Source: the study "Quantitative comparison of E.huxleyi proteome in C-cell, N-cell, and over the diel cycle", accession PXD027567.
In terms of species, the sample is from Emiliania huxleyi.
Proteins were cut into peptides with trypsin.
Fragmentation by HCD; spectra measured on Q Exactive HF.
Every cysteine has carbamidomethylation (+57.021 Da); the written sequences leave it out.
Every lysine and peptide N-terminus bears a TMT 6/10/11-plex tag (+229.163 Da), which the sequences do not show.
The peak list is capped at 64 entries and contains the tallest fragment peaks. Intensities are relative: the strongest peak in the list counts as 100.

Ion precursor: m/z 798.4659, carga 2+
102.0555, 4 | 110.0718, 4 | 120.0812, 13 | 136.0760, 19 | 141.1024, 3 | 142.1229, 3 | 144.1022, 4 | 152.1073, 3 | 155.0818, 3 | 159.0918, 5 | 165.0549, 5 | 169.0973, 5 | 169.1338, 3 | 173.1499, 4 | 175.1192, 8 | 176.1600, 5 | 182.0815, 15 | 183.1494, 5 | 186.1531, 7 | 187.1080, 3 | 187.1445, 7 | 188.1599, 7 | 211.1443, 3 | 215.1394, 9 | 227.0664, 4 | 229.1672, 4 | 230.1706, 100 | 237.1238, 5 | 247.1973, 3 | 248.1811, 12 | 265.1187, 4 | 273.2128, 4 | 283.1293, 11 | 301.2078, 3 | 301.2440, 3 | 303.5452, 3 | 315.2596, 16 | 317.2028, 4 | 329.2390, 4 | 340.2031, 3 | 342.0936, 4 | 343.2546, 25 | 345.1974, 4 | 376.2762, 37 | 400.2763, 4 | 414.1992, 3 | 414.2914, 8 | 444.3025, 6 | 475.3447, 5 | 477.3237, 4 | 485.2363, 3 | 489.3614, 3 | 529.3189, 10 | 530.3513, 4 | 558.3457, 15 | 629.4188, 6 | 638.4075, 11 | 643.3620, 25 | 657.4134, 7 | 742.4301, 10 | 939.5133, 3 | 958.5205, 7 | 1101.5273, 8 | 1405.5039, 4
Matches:
1. LTNVWDYVK, confident, 99%
Molecular formula: C70[13C]8H120N14[15N]2O19
Precursor mass error: +3.0 ppm
Observed mass: 1594.917 Da
Labelled peaks: 376.2762: y1; 475.3447: y2; 638.4075: y3; 939.5133: y5; 343.2546: b1; 444.3025: b2; 558.3457: b3; 657.4134: b4; 958.5205: b6; 315.2596: a1; 530.3513: a3; 629.4188: a4; 136.0760: immonium Y; 159.0918: immonium W; 230.1706: cleaved tag